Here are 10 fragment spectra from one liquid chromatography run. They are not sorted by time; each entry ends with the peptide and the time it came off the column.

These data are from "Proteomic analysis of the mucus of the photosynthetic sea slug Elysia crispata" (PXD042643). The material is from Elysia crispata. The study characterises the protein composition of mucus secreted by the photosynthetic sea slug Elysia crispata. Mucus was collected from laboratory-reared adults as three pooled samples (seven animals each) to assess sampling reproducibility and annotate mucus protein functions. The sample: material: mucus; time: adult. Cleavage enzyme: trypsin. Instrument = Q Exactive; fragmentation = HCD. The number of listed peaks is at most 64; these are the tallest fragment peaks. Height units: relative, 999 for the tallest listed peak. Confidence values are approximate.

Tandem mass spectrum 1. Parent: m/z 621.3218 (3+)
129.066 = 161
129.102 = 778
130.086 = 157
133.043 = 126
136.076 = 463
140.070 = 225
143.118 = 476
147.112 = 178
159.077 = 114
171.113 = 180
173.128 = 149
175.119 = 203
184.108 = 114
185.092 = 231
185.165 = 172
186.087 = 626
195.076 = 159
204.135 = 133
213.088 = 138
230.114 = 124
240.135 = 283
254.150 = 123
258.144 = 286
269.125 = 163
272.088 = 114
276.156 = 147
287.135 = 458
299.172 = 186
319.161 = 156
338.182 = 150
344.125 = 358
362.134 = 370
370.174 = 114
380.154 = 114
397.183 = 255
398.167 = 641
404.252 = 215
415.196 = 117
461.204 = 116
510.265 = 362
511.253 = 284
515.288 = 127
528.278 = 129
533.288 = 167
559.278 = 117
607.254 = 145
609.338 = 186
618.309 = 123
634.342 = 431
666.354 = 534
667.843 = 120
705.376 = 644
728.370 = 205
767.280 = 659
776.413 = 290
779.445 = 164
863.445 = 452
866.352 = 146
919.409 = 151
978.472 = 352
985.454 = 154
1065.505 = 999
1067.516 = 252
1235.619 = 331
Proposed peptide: QTGQLVGISDSAATEKEK (confident, 99%)
Marked peaks: 1065.505 y10; 129.102 y1-H2O; 705.376 y6; 398.167 b4-NH3; 186.087 int. GQ; 666.354 b7-H2O; 143.118 int. GI-CO; 287.135 b3; 863.445 y8; 634.342 y5; 510.265 b5-H2O; 978.472 y9; 1235.619 y12; 776.413 y7; 258.144 y2-H2O; 511.253 b5-NH3; 397.183 b4-H2O; 404.252 y3; 299.172 int. GQL; 609.338 b6-H2O; 171.113 int. GI; 147.112 y1; 533.288 y4; 779.445 b8-H2O; 269.125 b3-H2O; 130.086 y1-NH3; 276.156 y2; 213.088 b2-NH3; 528.278 b5; 515.288 y4-H2O; 230.114 b2; 618.309 y12++; 667.843 y13++; 415.196 b4; 159.077 int. TG
tR = 23.8 min

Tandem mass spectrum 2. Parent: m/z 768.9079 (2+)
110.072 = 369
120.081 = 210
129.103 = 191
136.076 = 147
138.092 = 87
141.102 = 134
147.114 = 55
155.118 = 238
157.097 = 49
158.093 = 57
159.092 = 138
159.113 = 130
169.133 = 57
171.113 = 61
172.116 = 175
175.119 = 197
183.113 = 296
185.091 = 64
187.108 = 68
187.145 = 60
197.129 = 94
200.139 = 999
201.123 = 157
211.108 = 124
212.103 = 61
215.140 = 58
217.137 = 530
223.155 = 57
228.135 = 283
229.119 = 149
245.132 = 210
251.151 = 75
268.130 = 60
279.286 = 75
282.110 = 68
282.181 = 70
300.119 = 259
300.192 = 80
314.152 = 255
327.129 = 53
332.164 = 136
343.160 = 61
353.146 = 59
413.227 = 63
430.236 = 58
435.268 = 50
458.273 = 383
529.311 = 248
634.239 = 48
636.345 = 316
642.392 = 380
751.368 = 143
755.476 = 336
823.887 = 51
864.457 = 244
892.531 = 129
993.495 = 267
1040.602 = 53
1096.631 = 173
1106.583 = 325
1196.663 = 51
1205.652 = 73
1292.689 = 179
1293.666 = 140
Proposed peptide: MISVLELDSNLFR (confident, 99%)
Marked peaks: 217.137 a2; 1106.583 y9; 636.345 y5; 993.495 y8; 314.152 b3-H2O; 864.457 y7; 120.081 imm. F; 245.132 b2; 175.119 y1; 1292.689 y11; 751.368 y6; 332.164 b3; 300.192 int. ISV; 1205.652 y10; 282.181 int. ISV-H2O; 158.093 y1-NH3; 435.268 y3
tR = 79.5 min

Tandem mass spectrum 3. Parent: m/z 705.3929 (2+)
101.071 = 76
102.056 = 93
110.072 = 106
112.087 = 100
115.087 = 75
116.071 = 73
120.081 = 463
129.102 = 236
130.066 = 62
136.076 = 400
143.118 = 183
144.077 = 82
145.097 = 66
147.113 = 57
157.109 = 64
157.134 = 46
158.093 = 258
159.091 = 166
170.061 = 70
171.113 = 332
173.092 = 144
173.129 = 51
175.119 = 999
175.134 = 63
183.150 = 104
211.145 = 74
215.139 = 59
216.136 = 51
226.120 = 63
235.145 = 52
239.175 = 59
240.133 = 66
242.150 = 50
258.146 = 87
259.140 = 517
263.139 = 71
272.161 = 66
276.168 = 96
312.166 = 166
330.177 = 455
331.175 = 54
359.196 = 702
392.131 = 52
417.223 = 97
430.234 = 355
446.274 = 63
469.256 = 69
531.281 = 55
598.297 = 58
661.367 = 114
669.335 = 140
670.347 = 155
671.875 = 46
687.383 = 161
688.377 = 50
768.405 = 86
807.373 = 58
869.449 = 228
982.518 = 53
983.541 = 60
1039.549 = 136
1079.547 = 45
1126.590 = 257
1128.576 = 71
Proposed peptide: VALSGLTVAEFFR (confident, 99%)
Marked peaks: 175.119 y1; 120.081 imm. F; 171.113 b2; 158.093 y1-NH3; 1126.590 y10; 869.449 y7; 143.118 a2; 669.335 y5; 1039.549 y9; 112.087 imm. R-NH3; 102.056 imm. E; 258.146 int. LSG; 768.405 y6; 469.256 y3; 272.161 int. ALS; 240.133 int. LSG-H2O; 157.109 y1-H2O; 598.297 y4
tR = 77.6 min

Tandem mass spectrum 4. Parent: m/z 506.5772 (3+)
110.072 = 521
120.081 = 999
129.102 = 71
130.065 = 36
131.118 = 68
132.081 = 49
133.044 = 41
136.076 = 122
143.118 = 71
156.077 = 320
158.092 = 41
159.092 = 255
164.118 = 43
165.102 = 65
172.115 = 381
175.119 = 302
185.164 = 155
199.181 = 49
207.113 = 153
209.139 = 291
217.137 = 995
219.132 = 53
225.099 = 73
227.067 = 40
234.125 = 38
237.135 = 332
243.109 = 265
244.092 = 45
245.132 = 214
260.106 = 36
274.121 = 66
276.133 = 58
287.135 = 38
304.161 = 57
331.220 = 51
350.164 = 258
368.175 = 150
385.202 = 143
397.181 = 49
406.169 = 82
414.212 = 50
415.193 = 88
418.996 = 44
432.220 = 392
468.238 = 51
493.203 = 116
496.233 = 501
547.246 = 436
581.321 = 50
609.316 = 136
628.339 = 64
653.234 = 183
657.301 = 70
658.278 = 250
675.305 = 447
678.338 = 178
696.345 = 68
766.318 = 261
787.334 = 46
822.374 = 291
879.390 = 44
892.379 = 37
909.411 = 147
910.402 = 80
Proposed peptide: HVMQLSFQDQER (confident, 99%)
Marked peaks: 120.081 imm. F; 110.072 imm. H; 496.233 b4; 675.305 y5; 547.246 y4; 432.220 y3; 237.135 b2; 175.119 y1; 209.139 a2; 822.374 y6; 350.164 b3-H2O; 658.278 y5-NH3; 678.338 b6-H2O; 368.175 b3; 909.411 y7; 609.316 b5; 415.193 y3-NH3; 657.301 y5-H2O; 696.345 b6; 276.133 int. FQ; 304.161 y2; 468.238 a4; 581.321 a5; 414.212 y3-H2O; 244.092 int. QD; 158.092 y1-NH3; 287.135 y2-NH3; 892.379 y7-NH3; 260.106 int. MQ
tR = 30.7 min

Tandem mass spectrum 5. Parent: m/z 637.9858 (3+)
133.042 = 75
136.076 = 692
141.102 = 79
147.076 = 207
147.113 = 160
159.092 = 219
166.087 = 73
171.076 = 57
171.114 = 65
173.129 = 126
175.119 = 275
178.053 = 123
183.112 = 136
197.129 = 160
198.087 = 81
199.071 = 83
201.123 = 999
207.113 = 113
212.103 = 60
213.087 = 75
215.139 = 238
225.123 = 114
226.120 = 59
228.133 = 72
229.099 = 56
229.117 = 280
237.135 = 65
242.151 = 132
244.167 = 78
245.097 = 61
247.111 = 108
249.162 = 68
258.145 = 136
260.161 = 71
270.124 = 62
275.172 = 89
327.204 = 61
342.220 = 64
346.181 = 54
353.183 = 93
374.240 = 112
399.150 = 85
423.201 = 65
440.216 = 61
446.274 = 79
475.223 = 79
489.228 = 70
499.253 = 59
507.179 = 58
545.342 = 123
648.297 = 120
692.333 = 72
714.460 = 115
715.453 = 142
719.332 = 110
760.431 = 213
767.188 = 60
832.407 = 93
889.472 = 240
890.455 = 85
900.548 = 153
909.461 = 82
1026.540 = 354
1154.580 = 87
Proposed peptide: DLEESALQHESQVSALR (confident, 99%)
Marked peaks: 201.123 a2; 1026.540 y9; 229.117 b2; 175.119 y1; 889.472 y8; 760.431 y7; 258.145 int. VSA; 545.342 y5; 1154.580 y10; 890.455 y16-NH3++; 446.274 y4; 342.220 y3-NH3
tR = 45.7 min

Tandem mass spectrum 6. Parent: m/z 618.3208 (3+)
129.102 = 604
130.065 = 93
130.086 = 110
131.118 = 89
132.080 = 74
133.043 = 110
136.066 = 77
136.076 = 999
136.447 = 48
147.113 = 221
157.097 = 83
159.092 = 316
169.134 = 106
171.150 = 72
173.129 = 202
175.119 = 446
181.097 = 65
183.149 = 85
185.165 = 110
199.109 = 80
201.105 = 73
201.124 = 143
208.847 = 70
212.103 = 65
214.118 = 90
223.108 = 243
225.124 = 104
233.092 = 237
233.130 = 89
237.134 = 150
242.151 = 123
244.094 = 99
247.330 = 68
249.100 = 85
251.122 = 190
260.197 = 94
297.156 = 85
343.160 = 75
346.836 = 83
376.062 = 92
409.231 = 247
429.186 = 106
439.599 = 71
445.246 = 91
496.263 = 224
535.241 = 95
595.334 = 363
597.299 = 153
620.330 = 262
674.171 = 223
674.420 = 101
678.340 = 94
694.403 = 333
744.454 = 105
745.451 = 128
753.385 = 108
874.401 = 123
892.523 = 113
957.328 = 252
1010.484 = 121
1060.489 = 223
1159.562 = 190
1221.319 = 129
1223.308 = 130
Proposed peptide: YNPLRDDWVVVSPHR (confident, 99%)
Marked peaks: 136.076 imm. Y; 175.119 y1; 595.334 y5; 694.403 y6; 159.092 imm. W; 409.231 y3; 496.263 y4; 1060.489 b8; 1159.562 b9; 597.299 int. PLRDD; 874.401 b7
tR = 46.4 min

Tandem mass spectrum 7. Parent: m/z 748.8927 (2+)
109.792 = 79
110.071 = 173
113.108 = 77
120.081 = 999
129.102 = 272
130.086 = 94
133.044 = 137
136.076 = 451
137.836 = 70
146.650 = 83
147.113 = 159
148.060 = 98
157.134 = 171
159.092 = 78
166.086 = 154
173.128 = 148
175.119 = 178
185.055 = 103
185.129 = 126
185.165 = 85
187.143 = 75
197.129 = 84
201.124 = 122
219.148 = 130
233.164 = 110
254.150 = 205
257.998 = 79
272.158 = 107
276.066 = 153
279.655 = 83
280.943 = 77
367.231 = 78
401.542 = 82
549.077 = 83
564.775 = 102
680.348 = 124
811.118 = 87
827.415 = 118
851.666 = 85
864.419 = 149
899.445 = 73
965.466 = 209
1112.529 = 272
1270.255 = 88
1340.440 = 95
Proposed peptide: ALSLFTDSITLC(cam)R (confident, 99%)
Marked peaks: 120.081 imm. F; 1112.529 y9; 965.466 y8; 254.150 b3-H2O; 175.119 y1; 157.134 a2; 864.419 y7; 133.044 imm. C(cam); 185.129 b2; 272.158 b3; 367.231 b4-H2O
tR = 68.5 min

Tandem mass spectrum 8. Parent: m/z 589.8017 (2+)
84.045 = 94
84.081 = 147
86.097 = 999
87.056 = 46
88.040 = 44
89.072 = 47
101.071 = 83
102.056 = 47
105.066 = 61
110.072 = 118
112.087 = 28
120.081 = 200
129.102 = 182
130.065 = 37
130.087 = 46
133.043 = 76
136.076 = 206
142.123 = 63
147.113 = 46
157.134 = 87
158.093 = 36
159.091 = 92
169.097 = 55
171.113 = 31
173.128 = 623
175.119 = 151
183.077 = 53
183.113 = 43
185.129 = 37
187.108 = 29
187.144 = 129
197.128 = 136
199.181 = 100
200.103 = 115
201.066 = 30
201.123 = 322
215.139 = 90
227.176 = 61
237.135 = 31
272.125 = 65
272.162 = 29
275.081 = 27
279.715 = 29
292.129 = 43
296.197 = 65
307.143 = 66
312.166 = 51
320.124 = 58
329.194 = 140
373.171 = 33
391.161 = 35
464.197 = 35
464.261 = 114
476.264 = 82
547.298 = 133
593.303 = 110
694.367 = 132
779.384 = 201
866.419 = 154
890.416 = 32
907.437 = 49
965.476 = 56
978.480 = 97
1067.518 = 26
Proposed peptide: SIAQWEAAFR (confident, 99%)
Marked peaks: 86.097 imm. L/I; 173.128 a2; 201.123 b2; 779.384 y6; 120.081 imm. F; 175.119 y1; 200.103 int. AQ; 464.261 y4; 593.303 y5; 978.480 y8; 84.045 imm. E-H2O; 159.091 imm. W; 157.134 int. IA-CO; 101.071 imm. Q; 272.125 int. EAA; 907.437 y7; 102.056 imm. E; 183.113 b2-H2O; 185.129 int. IA; 158.093 y1-NH3; 890.416 y7-NH3; 272.162 b3; 112.087 imm. R-NH3
tR = 56.5 min

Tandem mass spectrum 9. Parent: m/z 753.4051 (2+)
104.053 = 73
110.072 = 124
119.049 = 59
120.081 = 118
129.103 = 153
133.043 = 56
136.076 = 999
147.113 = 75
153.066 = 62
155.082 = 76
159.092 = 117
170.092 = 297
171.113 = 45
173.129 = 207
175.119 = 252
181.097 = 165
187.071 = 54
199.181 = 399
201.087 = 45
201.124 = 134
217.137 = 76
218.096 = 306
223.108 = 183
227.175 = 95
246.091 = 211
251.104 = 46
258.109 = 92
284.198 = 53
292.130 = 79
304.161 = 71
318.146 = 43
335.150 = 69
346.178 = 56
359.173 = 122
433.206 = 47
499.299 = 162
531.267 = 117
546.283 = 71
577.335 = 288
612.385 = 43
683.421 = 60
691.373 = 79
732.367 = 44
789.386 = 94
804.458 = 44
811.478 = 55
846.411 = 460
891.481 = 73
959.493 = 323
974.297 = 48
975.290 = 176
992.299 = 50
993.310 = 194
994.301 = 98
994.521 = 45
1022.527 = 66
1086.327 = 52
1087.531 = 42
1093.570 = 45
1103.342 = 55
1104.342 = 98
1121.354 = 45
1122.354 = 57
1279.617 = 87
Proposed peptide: LIGEAMSLNPGYLK (confident, 99%)
Marked peaks: 136.076 imm. Y; 199.181 a2; 577.335 y5; 129.103 y1-H2O; 227.175 b2; 258.109 int. GEA; 1279.617 y12; 691.373 y6; 147.113 y1; 104.053 imm. M; 891.481 y8; 1022.527 y9; 284.198 b3; 1093.570 y10; 804.458 y7; 318.146 int. PGY
tR = 57.2 min

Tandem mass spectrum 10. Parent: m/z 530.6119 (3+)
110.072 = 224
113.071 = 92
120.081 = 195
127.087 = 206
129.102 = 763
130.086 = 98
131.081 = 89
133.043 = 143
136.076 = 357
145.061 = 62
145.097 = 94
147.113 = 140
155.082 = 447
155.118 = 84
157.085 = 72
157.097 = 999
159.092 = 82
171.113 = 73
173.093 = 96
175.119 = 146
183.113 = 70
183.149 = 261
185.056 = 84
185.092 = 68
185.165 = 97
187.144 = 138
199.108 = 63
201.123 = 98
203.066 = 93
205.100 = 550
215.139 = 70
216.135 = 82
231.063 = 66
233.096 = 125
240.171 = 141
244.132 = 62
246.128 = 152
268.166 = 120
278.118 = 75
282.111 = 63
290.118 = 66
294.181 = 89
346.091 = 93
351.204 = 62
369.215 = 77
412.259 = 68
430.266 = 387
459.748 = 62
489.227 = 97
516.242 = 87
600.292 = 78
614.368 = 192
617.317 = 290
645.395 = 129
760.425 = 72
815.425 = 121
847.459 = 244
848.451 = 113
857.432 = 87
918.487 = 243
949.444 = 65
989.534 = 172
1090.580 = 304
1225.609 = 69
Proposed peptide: TMGPITAASDSKPSVK (confident, 99%)
Marked peaks: 129.102 y1-H2O; 205.100 a2; 430.266 y4; 1090.580 y11; 847.459 y8; 918.487 y9; 989.534 y10; 147.113 y1; 645.395 y6; 233.096 b2; 268.166 int. GPI; 130.086 y1-NH3; 369.215 int. GPIT; 760.425 y7; 412.259 y4-H2O; 290.118 b3; 244.132 int. TAA; 459.748 y9++
tR = 21.9 min